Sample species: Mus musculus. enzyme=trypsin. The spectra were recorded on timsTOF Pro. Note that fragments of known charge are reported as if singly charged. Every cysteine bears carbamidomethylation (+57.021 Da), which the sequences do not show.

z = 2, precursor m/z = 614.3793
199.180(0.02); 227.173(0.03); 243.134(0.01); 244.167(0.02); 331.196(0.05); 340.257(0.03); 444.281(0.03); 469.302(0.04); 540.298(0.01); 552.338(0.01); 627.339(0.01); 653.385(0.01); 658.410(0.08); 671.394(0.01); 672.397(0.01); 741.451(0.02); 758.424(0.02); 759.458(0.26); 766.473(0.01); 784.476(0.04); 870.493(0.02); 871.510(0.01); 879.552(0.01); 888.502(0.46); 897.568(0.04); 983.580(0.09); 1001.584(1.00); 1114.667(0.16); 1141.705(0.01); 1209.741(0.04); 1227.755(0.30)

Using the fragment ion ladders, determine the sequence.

Precursor neutral mass is 1226.744 Da (m/z 614.3793, charge state 2+).

y-ion series, C-terminus onward, starting at 19.018 (water plus a proton):
y2 244.167: +225.149 = a gap that could be K + P
y3 331.196: +87.029 = S
y4 444.281: +113.085 = L/I
y? 658.410: +214.129 = a gap that could be L/I + T
y? 759.458: +101.048 = T
y? 888.502: +129.044 = E
y? 1001.584: +113.082 = L/I
y? 1114.667: +113.083 = L/I
Delta (MH+ - last y): 113.08 = L/I

b series, N-terminal end first, starting from the mass of a proton (1.007):
b2 227.173: +226.166 = possibly L/I + L/I
b3 340.257: +113.084 = L/I
b4 469.302: +129.045 = E
b? 784.476: +315.174 = a gap (residues unknown)
b? 897.568: +113.092 = L/I
Remainder from the last b ion to MH+ minus water: 312.17 = a gap (residues unknown)

From these steps alone: LLLET[214.129 Da]LS[225.149 Da]. Read L as L or I.

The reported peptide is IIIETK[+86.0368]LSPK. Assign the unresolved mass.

214.129 = K[+86.0368] (calculated 214.132)
225.149 = PK (calculated 225.148)
The whole peptide comes to 1226.749 Da, against 1226.744 measured.

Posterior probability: 0.90
Assigned peaks: 199.180 a2, 227.173 b2, 243.134 int(IE), 244.167 y2, 331.196 y3, 340.257 b3, 444.281 y4, 469.302 b4, 552.338 b5-H2O, 658.410 y5, 741.451 y6-H2O, 759.458 y6, 766.473 b6-H2O, 784.476 b6, 870.493 y7-H2O, 879.552 b7-H2O, 888.502 y7, 897.568 b7, 983.580 y8-H2O, 1001.584 y8, 1114.667 y9, 1227.755 precursor